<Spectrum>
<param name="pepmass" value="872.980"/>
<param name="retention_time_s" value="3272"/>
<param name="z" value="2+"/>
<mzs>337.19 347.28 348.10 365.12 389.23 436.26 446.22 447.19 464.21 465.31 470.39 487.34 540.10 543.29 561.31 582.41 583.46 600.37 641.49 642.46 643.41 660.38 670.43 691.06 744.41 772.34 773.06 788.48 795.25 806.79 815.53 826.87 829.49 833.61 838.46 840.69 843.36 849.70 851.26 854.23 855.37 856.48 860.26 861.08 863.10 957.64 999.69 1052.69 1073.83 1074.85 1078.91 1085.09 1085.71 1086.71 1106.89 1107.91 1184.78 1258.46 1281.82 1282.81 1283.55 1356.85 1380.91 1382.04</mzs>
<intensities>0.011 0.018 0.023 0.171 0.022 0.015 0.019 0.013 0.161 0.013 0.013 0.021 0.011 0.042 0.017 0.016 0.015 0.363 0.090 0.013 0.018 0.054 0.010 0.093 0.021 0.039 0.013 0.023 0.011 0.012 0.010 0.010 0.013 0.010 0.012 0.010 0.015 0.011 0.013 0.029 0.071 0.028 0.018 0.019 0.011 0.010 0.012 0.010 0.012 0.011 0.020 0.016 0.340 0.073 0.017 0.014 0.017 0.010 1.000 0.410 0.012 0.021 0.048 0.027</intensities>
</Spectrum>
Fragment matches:
m/z 389.23: y3 +TLR
m/z 788.48: y8
m/z 1085.71: y11 +PLS
m/z 1281.82: y13 +PV
m/z 641.49: y13(2+)
m/z 1380.91: y14 +V
m/z 691.06: y14(2+)
m/z 365.12: b3 +NSY
m/z 464.21: b4 +V
m/z 660.38: b6 +PV
m/z 1356.85: b14
m/z 348.10: b3-NH3
m/z 543.29: b5-H2O
m/z 465.31: b4 M+1
m/z 1086.71: y11 M+1
m/z 1282.81: y13 M+1
m/z 1382.04: y14 M+1
Best candidate: NSYVPVPLSGTAAVTLR (firm)
Modified residues: none; Monoisotopic mass: 1743.9519 Da; Intensity explained: 70%; Residues whose order the peaks leave open: N1-Y3, P5-V6, P7-S9, G10-V14, T15-R17

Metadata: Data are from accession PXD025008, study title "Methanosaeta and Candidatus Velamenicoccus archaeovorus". Sample details: run type: fraction series; organism: Methanosaeta and Candidatus Velamenicoccus archaeovorus (enrichment culture); material: cells; medium: methanogenic medium with limonene as carbon source; fraction: gel slice 10. Cleavage enzyme: trypsin. Setup: LTQ Orbitrap Velos, CID. Fragment tolerance: 0.5 m/z.